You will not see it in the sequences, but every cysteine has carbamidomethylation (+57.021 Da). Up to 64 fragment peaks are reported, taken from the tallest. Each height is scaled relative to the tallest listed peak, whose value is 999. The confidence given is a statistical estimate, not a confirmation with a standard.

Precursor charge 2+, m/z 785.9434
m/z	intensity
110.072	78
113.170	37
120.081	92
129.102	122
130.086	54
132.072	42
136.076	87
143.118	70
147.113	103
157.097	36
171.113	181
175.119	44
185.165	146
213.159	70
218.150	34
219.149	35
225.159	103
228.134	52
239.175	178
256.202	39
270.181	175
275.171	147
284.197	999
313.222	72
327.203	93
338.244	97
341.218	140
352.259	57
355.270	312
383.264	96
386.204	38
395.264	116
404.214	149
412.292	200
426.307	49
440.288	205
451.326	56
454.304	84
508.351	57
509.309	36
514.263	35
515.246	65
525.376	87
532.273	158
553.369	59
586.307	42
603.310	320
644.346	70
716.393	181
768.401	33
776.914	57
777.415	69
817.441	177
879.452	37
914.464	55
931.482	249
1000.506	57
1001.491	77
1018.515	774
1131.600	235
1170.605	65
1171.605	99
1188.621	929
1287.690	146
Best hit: LGLVGLSNTLAQEGAK
Confidence: 99%
Other contenders: none found
Theoretical neutral mass: 1569.8726 Da; Precursor mass error: -0.2 ppm; Matched intensity: 81%; Bond coverage: 14 of 15; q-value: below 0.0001; Protein match: Peroxisomal multifunctional enzyme type 2 (NEMVEDRAFT_v1g217427, A7STV7); Species: Nematostella vectensis; Neutral mass: 1569.872 Da; Stretches of unproven order: L1-G2
Matched peaks:
- y1-H2O, 129.102
- y1-NH3, 130.086
- a2, 143.118
- y1, 147.113
- VG internal, 157.097
- b2, 171.113
- LV-CO internal, 185.165
- LV internal, 213.159
- y2, 218.150
- a3, 256.202
- GLV internal, 270.181
- y3, 275.171
- b3, 284.197
- GLVG internal, 327.203
- a4, 355.270
- b4, 383.264
- y4-H2O, 386.204
- y4, 404.214
- a5, 412.292
- b5, 440.288
- y5-H2O, 514.263
- y5-NH3, 515.246
- a6, 525.376
- y5, 532.273
- b6, 553.369
- y12-NH3^2, 586.307
- y6, 603.310
- y13^2, 644.346
- y7, 716.393
- y8, 817.441
- y9-NH3, 914.464
- y9, 931.482
- y10-H2O, 1000.506
- y10-NH3, 1001.491
- y10, 1018.515
- y11, 1131.600
- y12-H2O, 1170.605
- y12-NH3, 1171.605
- y12, 1188.621
- y13, 1287.690

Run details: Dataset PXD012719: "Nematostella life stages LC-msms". Sample species: Nematostella vectensis. Proteins were cut into peptides with trypsin. MS/MS on Q Exactive, fragmentation by HCD.